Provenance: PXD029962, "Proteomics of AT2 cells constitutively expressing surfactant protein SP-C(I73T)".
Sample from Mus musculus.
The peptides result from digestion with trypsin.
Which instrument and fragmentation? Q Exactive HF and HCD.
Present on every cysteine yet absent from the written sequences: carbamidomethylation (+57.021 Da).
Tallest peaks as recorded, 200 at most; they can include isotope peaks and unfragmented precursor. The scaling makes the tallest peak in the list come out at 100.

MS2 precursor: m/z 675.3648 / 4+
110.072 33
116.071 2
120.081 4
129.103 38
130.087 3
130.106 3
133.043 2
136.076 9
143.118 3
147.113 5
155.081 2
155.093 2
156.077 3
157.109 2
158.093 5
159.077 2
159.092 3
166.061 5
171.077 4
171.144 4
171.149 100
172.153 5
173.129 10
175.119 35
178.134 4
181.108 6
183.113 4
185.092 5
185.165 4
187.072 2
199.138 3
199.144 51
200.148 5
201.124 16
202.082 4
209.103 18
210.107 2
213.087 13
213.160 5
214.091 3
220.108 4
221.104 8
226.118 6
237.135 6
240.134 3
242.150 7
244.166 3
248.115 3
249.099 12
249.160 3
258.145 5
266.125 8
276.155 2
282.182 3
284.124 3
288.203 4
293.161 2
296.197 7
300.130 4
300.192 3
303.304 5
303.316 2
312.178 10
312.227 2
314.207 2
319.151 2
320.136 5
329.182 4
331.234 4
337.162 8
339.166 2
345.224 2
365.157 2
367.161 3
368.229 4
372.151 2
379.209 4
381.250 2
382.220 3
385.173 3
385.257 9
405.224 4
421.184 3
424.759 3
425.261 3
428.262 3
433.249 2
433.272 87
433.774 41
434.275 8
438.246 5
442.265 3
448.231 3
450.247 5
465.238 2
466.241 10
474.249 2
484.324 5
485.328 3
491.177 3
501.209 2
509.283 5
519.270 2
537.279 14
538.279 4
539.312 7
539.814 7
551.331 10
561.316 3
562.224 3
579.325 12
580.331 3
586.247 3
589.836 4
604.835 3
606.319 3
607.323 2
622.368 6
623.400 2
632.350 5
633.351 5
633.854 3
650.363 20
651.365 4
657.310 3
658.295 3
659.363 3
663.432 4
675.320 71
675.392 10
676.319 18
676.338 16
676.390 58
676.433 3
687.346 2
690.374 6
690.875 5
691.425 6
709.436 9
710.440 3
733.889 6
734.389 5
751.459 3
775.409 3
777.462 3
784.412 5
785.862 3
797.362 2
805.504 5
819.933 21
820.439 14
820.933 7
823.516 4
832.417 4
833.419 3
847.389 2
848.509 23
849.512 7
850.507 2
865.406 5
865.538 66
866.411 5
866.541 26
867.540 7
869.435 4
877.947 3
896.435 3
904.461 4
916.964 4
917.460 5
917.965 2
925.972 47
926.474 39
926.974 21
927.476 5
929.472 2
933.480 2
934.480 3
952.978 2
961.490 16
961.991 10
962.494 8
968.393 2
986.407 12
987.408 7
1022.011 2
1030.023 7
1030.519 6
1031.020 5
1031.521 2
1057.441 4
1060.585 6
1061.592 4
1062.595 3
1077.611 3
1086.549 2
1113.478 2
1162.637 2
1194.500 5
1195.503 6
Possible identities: {"VVLSLQHAPDATSNSTPDPQRVPLR": "99%"}
Modified residues: none
Monoisotopic mass: 2697.4198 Da
Error: +3.8 ppm
Matched intensity: 58%
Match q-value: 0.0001
Protein's organism: Mus musculus
Neutral mass: 2697.430 Da
Stretches of unproven order: S4-H7, P9-D10, P17-D18, P19-R21
Ions assigned:
175.119	y1+
288.203	y2+
385.257	y3+
484.324	y4+
865.538	y7+
433.272	y7++
1077.611	y9+
539.312	y9++
589.836	y10++
633.351	y11++
690.374	y12++
733.889	y13++
784.412	y14++
819.933	y15++
925.972	y17++
961.490	y18++
199.144	b2+
312.227	b3+
777.462	b7+
1060.585	b10+
157.109	y1-H2O+
158.093	y1-NH3+
368.229	y3-NH3+
623.400	y5-NH3+
751.459	y6-NH3+
775.409	y14-H2O++
916.964	y17-H2O++
952.978	y18-NH3++
381.250	b4-H2O+
171.149	a2+
159.077	int DA-CO
173.129	int LS-CO
181.108	int HA-CO
183.113	int LS-H2O
185.092	int PD-CO
185.165	int VL-CO
187.072	int DA
201.124	int LS
202.082	int SN
209.103	int HA
213.087	int PD
213.160	int VL
226.118	int PQ
242.150	int LQ
266.125	int QH
282.182	int VLS-H2O
284.124	int APD
296.197	int LSL-H2O
300.192	int VLS
314.207	int LSL
329.182	int SLQ
337.162	int QHA
379.209	int LQH
382.220	int PQR
385.173	int PDAT
421.184	int HAPD
442.265	int LSLQ
450.247	int LQHA
466.241	int SLQH
586.247	int PDATSN
691.425	int PQRVPL
110.072	immonium H
172.153	a2+ isotope
200.148	b2+ isotope
210.107	int HA isotope
214.091	int PD isotope
433.774	y7++ isotope
434.275	y7++ 2nd isotope
485.328	y4+ isotope
539.814	y9++ isotope
633.854	y11++ isotope
690.875	y12++ isotope
734.389	y13++ isotope
820.439	y15++ isotope
866.541	y7+ isotope
867.540	y7+ 2nd isotope
917.460	y17-H2O++ isotope
917.965	y17-H2O++ 2nd isotope
926.474	y17++ isotope
926.974	y17++ 2nd isotope
927.476	y17++ 3rd isotope
961.991	y18++ isotope
962.494	y18++ 2nd isotope
1061.592	b10+ isotope
1062.595	b10+ 2nd isotope